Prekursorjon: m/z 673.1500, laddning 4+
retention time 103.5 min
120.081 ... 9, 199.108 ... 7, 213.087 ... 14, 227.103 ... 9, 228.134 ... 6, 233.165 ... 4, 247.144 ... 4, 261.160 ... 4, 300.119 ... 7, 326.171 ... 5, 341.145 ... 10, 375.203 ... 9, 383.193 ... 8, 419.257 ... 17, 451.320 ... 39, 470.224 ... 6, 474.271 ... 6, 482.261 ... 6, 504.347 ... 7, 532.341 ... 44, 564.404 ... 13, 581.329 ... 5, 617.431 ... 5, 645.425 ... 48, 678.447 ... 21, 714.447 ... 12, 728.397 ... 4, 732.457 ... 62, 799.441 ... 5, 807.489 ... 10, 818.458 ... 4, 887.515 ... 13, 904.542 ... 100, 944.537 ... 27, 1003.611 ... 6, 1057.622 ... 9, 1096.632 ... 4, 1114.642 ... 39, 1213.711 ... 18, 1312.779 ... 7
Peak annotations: 451.320 = y1 +K[TMTpro], 564.404 = y2 +L, 678.447 = y3 +N, 807.489 = y4 +E, 904.542 = y5 +P, 1003.611 = y6 +V, 419.257 = b1 +[TMTpro]-N, 532.341 = b2 +L, 645.425 = b3 +I, 732.457 = b4 +S, 944.537 = b6 +PD, 1057.622 = b7 +L, 1114.642 = b8 +G, 1213.711 = b9 +V, 1312.779 = b10 +V, 887.515 = y5-NH3, 714.447 = b4-H2O, 1096.632 = b8-H2O, 504.347 = a2, 617.431 = a3, 199.108 = internal PE-CO, 213.087 = internal PD, 227.103 = internal PE, 228.134 = internal LN, 233.165 = internal FL-CO, 247.144 = internal VF, 261.160 = internal FL, 300.119 = internal SPD, 326.171 = internal PDL, 341.145 = internal PEN, 375.203 = internal FLN, 383.193 = internal PDLG, 474.271 = internal VFLN, 482.261 = internal PDLGV, 581.329 = internal PDLGVV, 120.081 = immonium F
Proposed peptides:
1. [TMTpro]-NLISPDLGVVFLNVPENLK[TMTpro] [99%]
Modifications: a TMTpro tag on the N-terminus and a TMTpro tag on K19
Error: -0.1 ppm
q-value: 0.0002
From protein: Microtubule-associated protein 1B (Map1b, P15205)
Position in protein: 348-366
Organism: Rattus norvegicus
Precursor neutral mass: 2688.571 Da
Residues whose order the peaks leave open: P5-D6, F11-N13

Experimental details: The sample derives from Rattus norvegicus. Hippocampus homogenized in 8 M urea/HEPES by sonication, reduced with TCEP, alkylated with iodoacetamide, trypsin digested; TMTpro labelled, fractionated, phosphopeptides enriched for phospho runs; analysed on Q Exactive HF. Experimental condition: material: hippocampus; time: young adult (8 weeks old at start); tmt mix: ethanol gavage and water gavage rats; fraction: 14. Enzymatic digestion was performed using trypsin. Run on Q Exactive HF.